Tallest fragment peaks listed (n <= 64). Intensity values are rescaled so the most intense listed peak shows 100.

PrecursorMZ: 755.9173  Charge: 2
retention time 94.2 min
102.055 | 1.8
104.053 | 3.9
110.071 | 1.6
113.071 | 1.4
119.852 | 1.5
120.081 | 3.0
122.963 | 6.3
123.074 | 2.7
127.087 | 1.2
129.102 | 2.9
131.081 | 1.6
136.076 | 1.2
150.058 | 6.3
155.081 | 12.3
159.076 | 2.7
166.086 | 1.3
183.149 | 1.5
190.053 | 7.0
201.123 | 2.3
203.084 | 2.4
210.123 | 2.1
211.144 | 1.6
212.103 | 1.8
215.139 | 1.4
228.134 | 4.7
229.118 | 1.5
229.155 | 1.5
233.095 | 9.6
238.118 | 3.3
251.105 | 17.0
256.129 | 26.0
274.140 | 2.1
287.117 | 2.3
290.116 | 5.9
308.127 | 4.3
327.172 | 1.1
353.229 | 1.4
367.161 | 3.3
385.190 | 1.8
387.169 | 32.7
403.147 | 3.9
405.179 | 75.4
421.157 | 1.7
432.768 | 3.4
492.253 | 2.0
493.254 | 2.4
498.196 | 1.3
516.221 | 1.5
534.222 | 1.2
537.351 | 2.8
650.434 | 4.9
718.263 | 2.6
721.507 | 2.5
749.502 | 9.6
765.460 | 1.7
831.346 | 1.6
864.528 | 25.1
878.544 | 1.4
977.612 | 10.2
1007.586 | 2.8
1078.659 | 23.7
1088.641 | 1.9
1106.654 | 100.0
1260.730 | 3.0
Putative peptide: VPRAILVDLEPGTM - 99%
Mods: none | Molecular formula: C67H115N17O20S | Error: -1.6 ppm | Cleavages seen: 10 of 13 | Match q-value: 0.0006 | Precursor neutral mass: 1509.820 Da | Cleavage: one end was not made by the enzyme | Order not shown by the fragments: V1-R3, A4-I5
Matched peaks: {"y1": 150.06, "y2": 251.11, "y3": 308.13, "y4": 405.18, "y5": 534.22, "b3": 353.23, "b5": 537.35, "b6": 650.43, "b7": 749.50, "b8": 864.53, "b8++": 432.77, "b9": 977.61, "b10": 1106.65, "b12": 1260.73, "y2-H2O": 233.10, "y3-H2O": 290.12, "y4-H2O": 387.17, "b10-H2O": 1088.64, "a7": 721.51, "a10": 1078.66, "PG-CO internal": 127.09, "GT-CO internal": 131.08, "PG internal": 155.08, "GT internal": 159.08, "DL-CO internal": 201.12, "DL internal": 229.12, "PGT-H2O internal": 238.12, "PGT internal": 256.13, "imm(E)": 102.06, "imm(M)": 104.05}

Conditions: Source species: Homo sapiens. Recorded for this sample: material: prefrontal cortex, sarkosyl-insoluble filament extract; clinical group: FTLD-TDP type C; extract: sarkosyl-insoluble, chymotrypsin digest; fraction: 4. Proteolysis was carried out with chymotrypsin. Instrument used: Q Exactive Plus. Fragmentation used: HCD.